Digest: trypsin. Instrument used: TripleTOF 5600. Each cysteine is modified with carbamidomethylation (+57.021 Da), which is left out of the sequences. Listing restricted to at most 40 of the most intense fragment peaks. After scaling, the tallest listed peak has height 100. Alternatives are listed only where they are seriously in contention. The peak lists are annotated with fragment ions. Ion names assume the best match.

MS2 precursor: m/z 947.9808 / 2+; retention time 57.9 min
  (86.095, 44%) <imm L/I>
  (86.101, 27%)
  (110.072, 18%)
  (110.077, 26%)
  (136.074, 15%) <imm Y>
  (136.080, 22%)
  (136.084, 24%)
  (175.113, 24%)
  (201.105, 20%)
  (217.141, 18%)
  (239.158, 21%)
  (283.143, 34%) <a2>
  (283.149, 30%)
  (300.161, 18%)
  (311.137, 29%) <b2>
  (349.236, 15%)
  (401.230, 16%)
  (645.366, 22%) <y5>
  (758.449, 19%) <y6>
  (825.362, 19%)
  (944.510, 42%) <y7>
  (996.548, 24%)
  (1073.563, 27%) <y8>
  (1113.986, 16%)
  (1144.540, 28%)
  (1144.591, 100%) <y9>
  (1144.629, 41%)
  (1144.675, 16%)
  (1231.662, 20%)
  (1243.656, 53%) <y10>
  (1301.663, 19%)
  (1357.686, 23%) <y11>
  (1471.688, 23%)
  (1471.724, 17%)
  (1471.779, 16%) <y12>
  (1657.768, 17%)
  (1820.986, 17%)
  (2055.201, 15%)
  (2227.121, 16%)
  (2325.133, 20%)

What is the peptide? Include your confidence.
YFLNNVAEWILELDR
ID confidence: confident